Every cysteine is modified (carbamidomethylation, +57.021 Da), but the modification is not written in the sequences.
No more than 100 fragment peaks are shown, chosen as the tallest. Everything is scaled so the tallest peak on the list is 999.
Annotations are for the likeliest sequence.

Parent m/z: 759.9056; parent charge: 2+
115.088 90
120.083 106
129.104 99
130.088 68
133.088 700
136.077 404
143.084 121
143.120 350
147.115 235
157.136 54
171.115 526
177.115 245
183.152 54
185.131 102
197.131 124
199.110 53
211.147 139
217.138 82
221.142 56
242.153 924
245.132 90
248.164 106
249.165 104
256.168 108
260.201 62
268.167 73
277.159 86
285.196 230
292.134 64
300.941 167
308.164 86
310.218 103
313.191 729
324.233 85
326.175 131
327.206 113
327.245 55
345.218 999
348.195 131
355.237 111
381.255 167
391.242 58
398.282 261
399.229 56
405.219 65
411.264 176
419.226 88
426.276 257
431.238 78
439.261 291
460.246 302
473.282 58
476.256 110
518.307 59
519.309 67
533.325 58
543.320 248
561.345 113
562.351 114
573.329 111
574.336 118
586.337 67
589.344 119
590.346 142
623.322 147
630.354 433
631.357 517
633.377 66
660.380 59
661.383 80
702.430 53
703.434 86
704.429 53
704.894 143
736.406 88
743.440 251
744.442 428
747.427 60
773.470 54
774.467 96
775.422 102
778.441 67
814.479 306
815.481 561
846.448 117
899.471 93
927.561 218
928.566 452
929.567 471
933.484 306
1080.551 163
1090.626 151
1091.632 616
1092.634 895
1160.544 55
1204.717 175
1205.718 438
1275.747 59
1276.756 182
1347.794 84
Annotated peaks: 120.083 = Imm-F; 129.104 = y1-H2O; 130.088 = y1-NH3; 147.115 = y1; 260.201 = y2; 308.164 = b3-H2O; 326.175 = b3; 411.264 = a4; 439.261 = b4; 543.320 = y5; 586.337 = b5; 846.448 = y8; 933.484 = y9; 1080.551 = y10
Peptide: [-17.0265]-QTLLFSATMPDAIK
Confidence in the match: probable
Alternatives: none close
Elemental formula: C69H111N15O21S | Cleavages seen: 7 of 13 | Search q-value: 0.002
Probably co-isolated: GLAALYLAIGLDPTK/2 at m/z 758.45, with 171.115 = b2; 242.153 = b3; 248.164 = y2; 313.191 = b4; 345.218 = y3; 426.276 = b5; 460.246 = y4; 573.329 = y5; 589.344 = b6; 630.354 = y6; 702.430 = b7; 743.440 = y7; 773.470 = b8; 814.479 = y8; 927.561 = y9; 1090.626 = y10

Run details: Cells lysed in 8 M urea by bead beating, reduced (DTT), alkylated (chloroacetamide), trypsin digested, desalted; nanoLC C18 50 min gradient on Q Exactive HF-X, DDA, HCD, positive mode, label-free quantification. Recorded for this sample: material: bacterial cells; medium: meat simulation medium; time: exponential growth phase. Proteolytic enzyme: trypsin. The measurements used Q Exactive HF-X as the mass spectrometer and HCD for fragmentation.